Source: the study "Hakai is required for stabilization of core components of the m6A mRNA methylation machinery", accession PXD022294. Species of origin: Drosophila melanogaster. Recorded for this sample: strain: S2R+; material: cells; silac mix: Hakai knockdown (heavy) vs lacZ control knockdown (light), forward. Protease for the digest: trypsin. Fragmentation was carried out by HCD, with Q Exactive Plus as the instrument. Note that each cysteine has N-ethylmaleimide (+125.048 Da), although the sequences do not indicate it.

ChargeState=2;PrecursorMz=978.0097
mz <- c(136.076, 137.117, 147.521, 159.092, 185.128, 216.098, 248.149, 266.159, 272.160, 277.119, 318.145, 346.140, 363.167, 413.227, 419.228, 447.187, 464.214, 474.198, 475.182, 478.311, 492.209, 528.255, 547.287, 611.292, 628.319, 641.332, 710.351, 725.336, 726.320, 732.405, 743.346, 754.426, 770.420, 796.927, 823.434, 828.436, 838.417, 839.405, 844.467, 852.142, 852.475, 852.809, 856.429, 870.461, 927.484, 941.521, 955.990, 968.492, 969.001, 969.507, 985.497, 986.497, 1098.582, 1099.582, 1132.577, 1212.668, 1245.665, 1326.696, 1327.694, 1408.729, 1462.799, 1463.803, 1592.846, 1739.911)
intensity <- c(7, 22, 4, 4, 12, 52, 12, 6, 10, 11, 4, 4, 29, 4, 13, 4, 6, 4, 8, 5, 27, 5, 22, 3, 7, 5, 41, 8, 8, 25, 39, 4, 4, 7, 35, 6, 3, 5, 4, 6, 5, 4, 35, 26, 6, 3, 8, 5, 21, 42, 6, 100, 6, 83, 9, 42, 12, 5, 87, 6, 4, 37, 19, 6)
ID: TNFEK[Label:13C(6)15N(2)]DIIYLYQFSR[Label:13C(6)15N(4)], probability 99%
Modifications: a heavy SILAC label on K5 and a heavy SILAC label on R15
Chemical formula: C79[13C]12H133N15[15N]6O26
Precursor error: +4.8 ppm
Share of listed intensity explained: 91%
Backbone bonds with an ion: 14 of 14
Source protein: Failed axon connections (fax, Q95RI5)
Protein's organism: Drosophila melanogaster
Annotated peaks: {"y1": 185.128, "y2": 272.160, "y3": 419.228, "y4": 547.287, "y5": 710.351, "y6": 823.434, "y7": 986.497, "y8": 1099.582, "y9": 1212.668, "y10": 1327.694, "y11": 1463.803, "y11^2": 732.405, "y12": 1592.846, "y12^2": 796.927, "y13": 1739.911, "y13^2": 870.461, "y14^2": 927.484, "b2": 216.098, "b3": 363.167, "b4": 492.209, "b5": 628.319, "b6": 743.346, "b7": 856.429, "b8": 969.507, "b9": 1132.577, "b10": 1245.665, "b11": 1408.729, "y7-H2O": 968.492, "b3-NH3": 346.140, "b4-H2O": 474.198, "b4-NH3": 475.182, "b5-NH3": 611.292, "b6-H2O": 725.336, "b6-NH3": 726.320, "b7-H2O": 838.417, "b7-NH3": 839.405, "a4": 464.214, "a7": 828.436, "a8": 941.521, "prec-H2O^2": 969.001, "EK[Label:13C(6)15N(2)]-H2O internal": 248.149, "EK[Label:13C(6)15N(2)] internal": 266.159, "FE internal": 277.119, "FEK[Label:13C(6)15N(2)] internal": 413.227, "K[Label:13C(6)15N(2)]DII internal": 478.311, "FEK[Label:13C(6)15N(2)]D internal": 528.255, "Imm-Y": 136.076}